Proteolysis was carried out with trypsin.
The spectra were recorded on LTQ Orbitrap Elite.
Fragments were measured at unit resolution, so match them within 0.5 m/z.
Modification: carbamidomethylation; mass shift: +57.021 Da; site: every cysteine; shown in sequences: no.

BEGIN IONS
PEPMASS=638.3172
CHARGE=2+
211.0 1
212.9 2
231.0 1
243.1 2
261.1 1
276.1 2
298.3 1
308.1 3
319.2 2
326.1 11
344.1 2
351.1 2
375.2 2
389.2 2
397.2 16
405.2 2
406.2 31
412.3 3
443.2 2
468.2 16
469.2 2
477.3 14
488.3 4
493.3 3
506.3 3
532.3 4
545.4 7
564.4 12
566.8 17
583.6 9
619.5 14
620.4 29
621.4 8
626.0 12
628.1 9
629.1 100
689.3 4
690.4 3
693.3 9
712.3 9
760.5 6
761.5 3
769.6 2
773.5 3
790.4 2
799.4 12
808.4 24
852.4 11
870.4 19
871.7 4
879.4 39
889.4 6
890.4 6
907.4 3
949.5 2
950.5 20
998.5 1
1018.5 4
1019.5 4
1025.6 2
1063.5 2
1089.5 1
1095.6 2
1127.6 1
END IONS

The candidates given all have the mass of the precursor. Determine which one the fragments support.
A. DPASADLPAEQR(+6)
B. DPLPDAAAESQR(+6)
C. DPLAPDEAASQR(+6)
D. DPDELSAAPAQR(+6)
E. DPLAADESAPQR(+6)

Option E.

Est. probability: 0.99
Assignments: parent-H2O++ 629.1 | y8 879.4 | y3 406.2 | y7 808.4 | y9 950.5 | b9 870.4 | b4 397.2 | b5 468.2 | y4 477.3 | b8 799.4 | y5 564.4 | b9-H2O 852.4 | b3 326.1 | b7 712.3 | y6 693.3 | y10++ 532.3 | b3-H2O 308.1 | y7-H2O 790.4 | b5 iso1 469.2 | b11 1095.6